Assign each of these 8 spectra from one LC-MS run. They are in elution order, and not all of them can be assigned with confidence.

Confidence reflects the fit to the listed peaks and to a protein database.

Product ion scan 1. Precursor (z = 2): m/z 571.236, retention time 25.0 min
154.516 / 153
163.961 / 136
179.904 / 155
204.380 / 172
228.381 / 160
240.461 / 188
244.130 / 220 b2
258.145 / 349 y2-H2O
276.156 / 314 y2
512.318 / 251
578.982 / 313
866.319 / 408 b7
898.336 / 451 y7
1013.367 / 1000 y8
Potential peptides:
1. KDYNDDDEK - 90%
Modified residues: none | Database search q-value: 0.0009 | Measured neutral mass: 1140.457 Da

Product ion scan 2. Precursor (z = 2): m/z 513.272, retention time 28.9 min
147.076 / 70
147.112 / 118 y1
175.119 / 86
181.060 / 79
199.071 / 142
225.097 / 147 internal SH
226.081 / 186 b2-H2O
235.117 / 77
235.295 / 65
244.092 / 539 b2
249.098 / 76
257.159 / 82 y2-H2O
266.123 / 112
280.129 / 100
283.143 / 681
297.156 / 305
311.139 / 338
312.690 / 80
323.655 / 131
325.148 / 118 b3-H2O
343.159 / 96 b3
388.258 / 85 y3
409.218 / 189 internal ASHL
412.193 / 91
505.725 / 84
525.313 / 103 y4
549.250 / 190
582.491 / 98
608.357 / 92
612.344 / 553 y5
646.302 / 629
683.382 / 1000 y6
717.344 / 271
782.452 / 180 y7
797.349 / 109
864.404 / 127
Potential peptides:
1. ENVASHLQK - 99%
Modified residues: none | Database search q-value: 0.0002 | Measured neutral mass: 1024.529 Da

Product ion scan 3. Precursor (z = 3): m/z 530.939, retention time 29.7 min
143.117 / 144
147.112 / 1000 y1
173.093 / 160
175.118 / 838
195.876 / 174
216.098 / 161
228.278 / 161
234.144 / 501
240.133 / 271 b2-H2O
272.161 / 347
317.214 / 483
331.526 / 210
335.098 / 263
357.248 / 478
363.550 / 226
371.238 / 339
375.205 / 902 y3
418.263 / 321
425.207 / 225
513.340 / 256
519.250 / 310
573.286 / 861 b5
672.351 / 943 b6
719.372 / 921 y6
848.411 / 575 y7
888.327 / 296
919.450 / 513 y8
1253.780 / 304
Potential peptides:
1. KEVSEVAESEKPMK - 90%
Modified residues: none | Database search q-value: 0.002 | Measured neutral mass: 1589.795 Da

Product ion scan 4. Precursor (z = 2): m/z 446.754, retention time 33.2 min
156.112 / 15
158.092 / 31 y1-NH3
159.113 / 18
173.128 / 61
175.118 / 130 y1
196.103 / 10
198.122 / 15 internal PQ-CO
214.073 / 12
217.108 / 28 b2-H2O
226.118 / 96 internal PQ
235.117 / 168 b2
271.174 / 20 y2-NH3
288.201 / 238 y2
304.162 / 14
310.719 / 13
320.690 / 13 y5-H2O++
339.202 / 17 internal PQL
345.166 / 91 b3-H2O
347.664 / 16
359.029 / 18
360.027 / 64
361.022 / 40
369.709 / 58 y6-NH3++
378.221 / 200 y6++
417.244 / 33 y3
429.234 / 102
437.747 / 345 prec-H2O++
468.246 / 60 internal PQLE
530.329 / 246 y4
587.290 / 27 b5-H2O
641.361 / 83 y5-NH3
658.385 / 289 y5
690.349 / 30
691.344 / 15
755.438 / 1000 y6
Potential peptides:
1. HPQLELR - 99%
Modified residues: none | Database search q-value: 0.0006 | Measured neutral mass: 891.493 Da

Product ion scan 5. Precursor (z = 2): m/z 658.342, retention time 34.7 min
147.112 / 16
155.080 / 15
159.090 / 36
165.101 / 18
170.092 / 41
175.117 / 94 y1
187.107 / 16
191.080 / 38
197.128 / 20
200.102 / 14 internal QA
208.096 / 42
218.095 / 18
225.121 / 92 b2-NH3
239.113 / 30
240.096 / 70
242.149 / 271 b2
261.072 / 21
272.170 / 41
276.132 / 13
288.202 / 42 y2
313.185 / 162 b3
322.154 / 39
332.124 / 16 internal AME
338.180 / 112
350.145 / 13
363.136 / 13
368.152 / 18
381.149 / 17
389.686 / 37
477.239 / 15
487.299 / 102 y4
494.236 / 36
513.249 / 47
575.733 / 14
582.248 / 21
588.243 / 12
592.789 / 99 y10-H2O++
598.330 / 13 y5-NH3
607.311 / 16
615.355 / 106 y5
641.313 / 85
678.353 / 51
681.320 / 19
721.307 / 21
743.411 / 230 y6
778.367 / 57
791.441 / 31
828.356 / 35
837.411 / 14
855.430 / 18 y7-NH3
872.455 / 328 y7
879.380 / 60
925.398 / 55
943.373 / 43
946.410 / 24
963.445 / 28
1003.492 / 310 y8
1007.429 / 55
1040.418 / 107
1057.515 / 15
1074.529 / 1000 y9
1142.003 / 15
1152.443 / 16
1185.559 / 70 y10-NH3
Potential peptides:
1. LQAMEQQAQLR - 99%
Modified residues: none | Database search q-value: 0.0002 | Measured neutral mass: 1314.669 Da
Further peaks fit a co-eluting peptide: NMQDM(ox)VEDYR [z=2] - y2 (338.180), y4 (582.248), y5 (681.320), y6 (828.356), y7 (943.373)

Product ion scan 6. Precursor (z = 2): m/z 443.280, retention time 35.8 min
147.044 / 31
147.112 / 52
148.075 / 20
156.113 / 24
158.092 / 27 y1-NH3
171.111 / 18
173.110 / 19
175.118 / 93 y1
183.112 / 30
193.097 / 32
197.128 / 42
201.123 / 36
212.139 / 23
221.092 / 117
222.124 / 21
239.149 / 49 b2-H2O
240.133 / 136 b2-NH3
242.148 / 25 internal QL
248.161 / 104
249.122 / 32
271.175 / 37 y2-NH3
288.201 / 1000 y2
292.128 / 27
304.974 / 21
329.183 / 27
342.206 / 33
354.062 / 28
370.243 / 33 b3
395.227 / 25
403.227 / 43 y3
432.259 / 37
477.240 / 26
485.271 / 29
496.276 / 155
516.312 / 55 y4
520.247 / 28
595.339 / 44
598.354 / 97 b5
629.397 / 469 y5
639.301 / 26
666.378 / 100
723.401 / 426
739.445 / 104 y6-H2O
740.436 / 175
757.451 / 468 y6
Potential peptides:
1. KQLIDLR - 80%
2. KQIIDIR - 15%
Leucine and isoleucine cannot be told apart here.
Measured neutral mass: 884.545 Da

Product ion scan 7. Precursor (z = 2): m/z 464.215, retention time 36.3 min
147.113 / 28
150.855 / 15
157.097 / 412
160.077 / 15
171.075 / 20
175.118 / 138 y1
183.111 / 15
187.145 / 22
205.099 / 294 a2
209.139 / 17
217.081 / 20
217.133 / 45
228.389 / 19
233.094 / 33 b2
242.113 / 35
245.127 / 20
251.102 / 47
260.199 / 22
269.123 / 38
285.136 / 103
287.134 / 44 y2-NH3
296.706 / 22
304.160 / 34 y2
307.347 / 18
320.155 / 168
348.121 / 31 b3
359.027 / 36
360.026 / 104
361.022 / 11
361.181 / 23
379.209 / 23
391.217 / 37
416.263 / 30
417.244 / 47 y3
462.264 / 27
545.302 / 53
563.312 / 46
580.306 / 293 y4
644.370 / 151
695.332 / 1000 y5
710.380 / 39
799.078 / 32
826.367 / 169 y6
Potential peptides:
1. TMDYLER - 99%
Modified residues: none | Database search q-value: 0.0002 | Measured neutral mass: 926.415 Da

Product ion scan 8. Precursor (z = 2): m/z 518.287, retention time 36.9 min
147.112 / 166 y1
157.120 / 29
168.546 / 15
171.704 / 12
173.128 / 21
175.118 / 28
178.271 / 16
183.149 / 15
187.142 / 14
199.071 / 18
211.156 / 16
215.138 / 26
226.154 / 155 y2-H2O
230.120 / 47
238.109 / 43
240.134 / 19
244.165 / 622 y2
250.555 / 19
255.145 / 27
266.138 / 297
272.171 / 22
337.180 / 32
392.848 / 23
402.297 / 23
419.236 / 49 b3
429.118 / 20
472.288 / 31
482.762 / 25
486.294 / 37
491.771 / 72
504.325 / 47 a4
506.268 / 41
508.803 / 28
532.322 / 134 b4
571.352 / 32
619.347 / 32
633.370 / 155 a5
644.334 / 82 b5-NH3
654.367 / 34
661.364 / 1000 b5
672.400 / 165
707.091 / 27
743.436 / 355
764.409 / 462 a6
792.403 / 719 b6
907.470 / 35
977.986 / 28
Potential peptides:
1. RVYIEMPK - 95%
Modified residues: none | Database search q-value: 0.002 | Measured neutral mass: 1034.559 Da

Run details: Origin (species): Arabidopsis thaliana. Enzyme used for proteolysis: trypsin.